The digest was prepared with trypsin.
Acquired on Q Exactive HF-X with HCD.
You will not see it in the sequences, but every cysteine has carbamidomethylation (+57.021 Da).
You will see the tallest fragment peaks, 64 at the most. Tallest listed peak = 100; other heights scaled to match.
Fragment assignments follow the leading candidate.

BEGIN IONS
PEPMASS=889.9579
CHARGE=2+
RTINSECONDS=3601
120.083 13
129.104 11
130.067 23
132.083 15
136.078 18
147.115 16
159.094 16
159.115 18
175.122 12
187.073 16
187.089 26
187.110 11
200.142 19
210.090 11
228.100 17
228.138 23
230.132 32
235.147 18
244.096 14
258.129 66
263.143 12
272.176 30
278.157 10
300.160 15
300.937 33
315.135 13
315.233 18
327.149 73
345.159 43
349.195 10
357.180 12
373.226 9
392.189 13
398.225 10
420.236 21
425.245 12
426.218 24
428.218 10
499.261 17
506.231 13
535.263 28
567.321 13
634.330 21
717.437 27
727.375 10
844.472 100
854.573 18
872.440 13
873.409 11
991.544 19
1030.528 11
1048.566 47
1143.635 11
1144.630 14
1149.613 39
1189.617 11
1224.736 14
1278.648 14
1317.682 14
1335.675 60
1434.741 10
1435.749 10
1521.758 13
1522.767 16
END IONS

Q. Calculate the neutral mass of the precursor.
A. The neutral mass is 1777.901 Da, from (m/z − 1.00728) × 2.

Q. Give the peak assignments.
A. 147.115 [y1 +K], 278.157 [y2 +M], 349.195 [y3 +A], 420.236 [y4 +A], 535.263 [y5 +D], 634.330 [y6 +V], 844.472 [y8 +PI], 991.544 [y9 +F], 1048.566 [y10 +G], 1149.613 [y11 +T], 1278.648 [y12 +E], 1335.675 [y13 +G], 1434.741 [y14 +V], 258.129 [b2 +AW], 345.159 [b3 +S], 129.104 [y1-H2O], 1317.682 [y13-H2O], 327.149 [b3-H2O], 426.218 [b4-H2O], 230.132 [a2], 159.115 [int. SV-CO], 187.073 [int. GE], 187.110 [int. SV], 357.180 [int. VDAA], 425.245 [int. PIVD], 567.321 [int. PIVDAA], 120.083 [imm(F)], 159.094 [imm(W)], 1435.749 [y14 iso1]

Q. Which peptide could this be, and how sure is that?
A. AWSVGETGFPIVDAAMK (0.99)

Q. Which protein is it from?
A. Deoxyribodipyrimidine photo-lyase (CNY62_02955, A0A1D2L5Q7, Brochothrix thermosphacta), residues 310 to 326 (shared; other genes: 1).

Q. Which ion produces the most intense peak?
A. For m/z 844.472, the assignment is y8: the last 8 residues (PIVDAAMK), charge 1+.